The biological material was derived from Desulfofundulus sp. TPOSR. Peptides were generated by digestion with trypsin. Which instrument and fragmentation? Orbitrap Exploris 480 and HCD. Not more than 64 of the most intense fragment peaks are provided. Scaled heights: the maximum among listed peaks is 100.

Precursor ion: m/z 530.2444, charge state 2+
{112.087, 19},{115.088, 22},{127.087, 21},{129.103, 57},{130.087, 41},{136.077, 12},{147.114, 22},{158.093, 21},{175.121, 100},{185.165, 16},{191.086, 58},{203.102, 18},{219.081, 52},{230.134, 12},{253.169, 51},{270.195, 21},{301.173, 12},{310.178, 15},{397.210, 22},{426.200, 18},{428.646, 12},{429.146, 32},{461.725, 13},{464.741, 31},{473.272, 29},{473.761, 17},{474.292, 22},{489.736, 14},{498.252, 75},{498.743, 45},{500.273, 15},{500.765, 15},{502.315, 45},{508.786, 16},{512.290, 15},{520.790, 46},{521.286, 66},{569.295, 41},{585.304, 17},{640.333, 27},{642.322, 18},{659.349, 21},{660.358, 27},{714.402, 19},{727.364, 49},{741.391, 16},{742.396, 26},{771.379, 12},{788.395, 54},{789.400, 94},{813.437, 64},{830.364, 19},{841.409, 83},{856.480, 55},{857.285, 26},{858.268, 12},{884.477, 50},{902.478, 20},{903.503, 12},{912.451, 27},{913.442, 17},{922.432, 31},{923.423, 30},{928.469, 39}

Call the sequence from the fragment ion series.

The neutral mass calculated from the precursor m/z 530.2444 and charge 2+ is 1058.474 Da.

Start at 19.018 (water plus a proton) and follow the y series from the C-terminus:
y1 147.114: +128.096 = K
y2 310.178: +163.064 = Y
y3 397.210: +87.032 = S
y5 569.295: +172.085 = perhaps A + T (order unknown)
y6 640.333: +71.038 = A
y7 727.364: +87.031 = S
y8 841.409: +114.045 = N
y9 912.451: +71.042 = A
Gap between the last y ion and the whole peptide (MH+): 147.03 = M(+15.99)

These singly charged ions give only part of the sequence: M[Oxidation]ANSA[172.085 Da]SYK.

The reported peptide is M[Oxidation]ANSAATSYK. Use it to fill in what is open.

- AT: calculated 172.085, observed 172.085
Whole peptide: calculated 1058.470 Da, measured 1058.474.

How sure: 99%
Matched peaks: y1-H2O = 129.10, y1-NH3 = 130.09, immonium Y = 136.08, y1 = 147.11, a2 = 191.09, b2 = 219.08, y2 = 310.18, y3 = 397.21, y5 = 569.30, y6 = 640.33, y7 = 727.36, y8 = 841.41, y9 = 912.45